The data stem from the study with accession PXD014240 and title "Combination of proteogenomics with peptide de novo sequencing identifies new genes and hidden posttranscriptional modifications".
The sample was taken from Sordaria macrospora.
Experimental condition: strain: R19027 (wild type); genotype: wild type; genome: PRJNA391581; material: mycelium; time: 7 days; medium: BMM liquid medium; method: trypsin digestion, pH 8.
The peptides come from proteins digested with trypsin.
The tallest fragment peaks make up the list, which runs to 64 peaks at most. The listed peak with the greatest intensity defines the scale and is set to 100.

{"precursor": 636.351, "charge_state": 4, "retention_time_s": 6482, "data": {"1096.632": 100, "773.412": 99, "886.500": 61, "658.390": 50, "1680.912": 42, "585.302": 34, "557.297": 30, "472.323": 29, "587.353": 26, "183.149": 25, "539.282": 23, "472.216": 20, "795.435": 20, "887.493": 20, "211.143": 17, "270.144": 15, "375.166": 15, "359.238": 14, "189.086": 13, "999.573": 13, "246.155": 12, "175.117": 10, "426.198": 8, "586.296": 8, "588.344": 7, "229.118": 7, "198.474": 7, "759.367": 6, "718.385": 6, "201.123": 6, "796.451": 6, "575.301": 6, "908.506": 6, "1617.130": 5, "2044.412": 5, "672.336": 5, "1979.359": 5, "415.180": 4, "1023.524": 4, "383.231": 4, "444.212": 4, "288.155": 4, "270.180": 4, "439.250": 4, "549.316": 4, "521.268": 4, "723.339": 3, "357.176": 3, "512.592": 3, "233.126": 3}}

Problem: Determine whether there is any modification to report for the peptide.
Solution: None to report.

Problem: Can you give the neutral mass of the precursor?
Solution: Computed: 2541.375 Da. Method: (m/z − 1.00728) × 4.

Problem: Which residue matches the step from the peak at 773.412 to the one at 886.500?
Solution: The step is 113.088; leucine or isoleucine (L/I) has residue mass 113.084 and matches it.

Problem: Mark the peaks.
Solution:
175.117 y1 +R
246.155 y2 +A
359.238 y3 +L
472.323 y4 +L
587.353 y5 +D
658.390 y6 +A
773.412 y7 +D
886.500 y8 +I
999.573 y9 +I
1096.632 y10 +P
1680.912 y15
189.086 b2 +ST
288.155 b3 +V
575.301 b6 +SSL
270.144 b3-H2O
357.176 b4-H2O
444.212 b5-H2O
557.297 b6-H2O
183.149 int(LP-CO)
201.123 int(TV)
211.143 int(LP)
229.118 int(ID)
375.166 int(PYN)
415.180 int(IDAD)
439.250 int(PIID)
472.216 int(PPYN)
585.302 int(PPYNL)

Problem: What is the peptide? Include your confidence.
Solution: {"STVSSLLSSPPYNLPIIDADLLAR": "near certain, 99%"}

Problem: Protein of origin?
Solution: Dephospho-CoA kinase (SMACR_06457, A0A8S8ZNR2), residues 15 to 38.

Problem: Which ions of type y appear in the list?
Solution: y1, y2, y3, y4, y5, y6, y7, y8, y9, y10 and y15.

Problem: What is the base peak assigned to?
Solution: The peak at m/z 1096.632 is the ion y10, which here means the last 10 residues (PIIDADLLAR), charge 1+.

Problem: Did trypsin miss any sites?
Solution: Zero missed sites.